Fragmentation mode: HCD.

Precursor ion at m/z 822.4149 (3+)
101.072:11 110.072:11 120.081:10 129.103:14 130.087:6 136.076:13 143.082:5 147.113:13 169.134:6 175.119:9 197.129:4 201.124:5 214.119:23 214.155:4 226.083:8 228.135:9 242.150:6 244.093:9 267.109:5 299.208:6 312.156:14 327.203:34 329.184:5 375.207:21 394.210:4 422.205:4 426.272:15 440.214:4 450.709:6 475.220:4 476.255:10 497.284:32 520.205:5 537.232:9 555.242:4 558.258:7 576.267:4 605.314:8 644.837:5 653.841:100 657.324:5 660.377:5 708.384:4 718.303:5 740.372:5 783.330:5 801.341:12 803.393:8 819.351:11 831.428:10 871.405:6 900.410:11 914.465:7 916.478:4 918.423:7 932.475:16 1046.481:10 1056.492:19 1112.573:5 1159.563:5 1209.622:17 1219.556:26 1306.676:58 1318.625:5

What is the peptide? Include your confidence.
* ENPVDYTVQIPPSTTYAITPMK (99%)

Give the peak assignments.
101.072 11 Imm-Q
110.072 11 unassigned
120.081 10 unassigned
129.103 14 y1-H2O
130.087 6 y1-NH3
136.076 13 Imm-Y
143.082 5 unassigned
147.113 13 y1
169.134 6 int PV-CO
175.119 9 unassigned
197.129 4 int PV
201.124 5 int TV
214.119 23 unassigned
214.155 4 int QI-CO
226.083 8 b2-H2O
228.135 9 int VQ
242.150 6 int QI
244.093 9 b2
267.109 5 unassigned
299.208 6 unassigned
312.156 14 int PVD
327.203 34 unassigned
329.184 5 int TVQ
375.207 21 y3
394.210 4 unassigned
422.205 4 b4-H2O
426.272 15 unassigned
440.214 4 b4
450.709 6 unassigned
475.220 4 int PVDY
476.255 10 y4
497.284 32 unassigned
520.205 5 unassigned
537.232 9 b5-H2O
555.242 4 b5
558.258 7 unassigned
576.267 4 int PVDYT
605.314 8 y11++
644.837 5 y12-H2O++
653.841 100 y12++
657.324 5 unassigned
660.377 5 y6
708.384 4 unassigned
718.303 5 b6
740.372 5 unassigned
783.330 5 unassigned
801.341 12 b7-H2O
803.393 8 unassigned
819.351 11 b7
831.428 10 unassigned
871.405 6 unassigned
900.410 11 b8-H2O
914.465 7 unassigned
916.478 4 unassigned
918.423 7 b8
932.475 16 unassigned
1046.481 10 b9
1056.492 19 unassigned
1112.573 5 y10
1159.563 5 b10
1209.622 17 y11
1219.556 26 unassigned
1306.676 58 y12
1318.625 5 unassigned